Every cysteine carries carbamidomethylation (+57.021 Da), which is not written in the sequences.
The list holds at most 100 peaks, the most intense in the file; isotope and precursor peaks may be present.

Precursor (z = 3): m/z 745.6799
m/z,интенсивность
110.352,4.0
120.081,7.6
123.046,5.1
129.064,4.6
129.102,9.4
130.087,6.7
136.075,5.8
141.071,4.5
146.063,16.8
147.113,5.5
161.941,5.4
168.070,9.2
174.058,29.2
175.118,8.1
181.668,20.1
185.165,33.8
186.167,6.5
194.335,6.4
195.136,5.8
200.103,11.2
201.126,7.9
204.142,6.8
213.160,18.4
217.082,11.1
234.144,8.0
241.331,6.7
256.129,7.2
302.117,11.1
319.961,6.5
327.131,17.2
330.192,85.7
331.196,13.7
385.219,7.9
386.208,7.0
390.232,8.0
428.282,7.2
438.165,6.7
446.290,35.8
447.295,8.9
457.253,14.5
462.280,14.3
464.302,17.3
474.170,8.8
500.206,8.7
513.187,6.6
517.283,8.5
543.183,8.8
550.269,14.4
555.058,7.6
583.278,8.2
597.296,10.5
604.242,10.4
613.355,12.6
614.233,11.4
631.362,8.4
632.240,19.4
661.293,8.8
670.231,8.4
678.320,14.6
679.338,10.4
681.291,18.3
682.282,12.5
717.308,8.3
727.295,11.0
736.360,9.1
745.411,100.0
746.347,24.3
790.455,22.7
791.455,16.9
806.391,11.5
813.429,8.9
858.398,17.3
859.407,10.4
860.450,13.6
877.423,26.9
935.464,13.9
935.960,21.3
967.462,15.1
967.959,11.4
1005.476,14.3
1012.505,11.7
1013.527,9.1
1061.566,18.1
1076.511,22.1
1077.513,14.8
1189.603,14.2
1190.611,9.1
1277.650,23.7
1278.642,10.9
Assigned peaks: 147.113: y1; 550.269: y4; 678.320: y5; 806.391: y6; 877.423: y7; 1005.476: y8; 1076.511: y9; 1189.603: y10; 967.462: y18 2+; 174.058: b1; 302.117: b2; 129.102: y1-H2O; 130.087: y1-NH3; 385.219: y3-H2O; 386.208: y3-NH3; 661.293: y5-NH3; 935.464: y18-CH4SO 2+; 146.063: a1; 327.131: int(PGGD); 935.960: y18-CH4SO 2+ M+1; 967.959: y18 2+ M+1; 1077.513: y9 M+1; 1190.611: y10 M+1
Likeliest peptide: [+42.0106]-MQPGGDM[+15.9949]SALLAQAQQM[+15.9949]QQK (confident)
Mods: acetylation on the N-terminus, oxidation on M7 and oxidation on M17
Theoretical neutral mass: 2234.0130 Da
Error: +2.2 ppm
Explained intensity: 26%
Cleavages seen: 10 of 19
Source protein: Nucleoid-associated protein Rv3716c (Rv3716c, P9WNR9)
Position in protein: 1-20
Organism: Mycobacterium tuberculosis
Measured neutral mass: 2234.018 Da
Order taken from the database: P3-L10, M17-Q19

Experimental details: The sample originates from Mycobacterium tuberculosis H37Rv. Proteolysis was carried out with trypsin. What were the spectra measured on? Orbitrap Eclipse.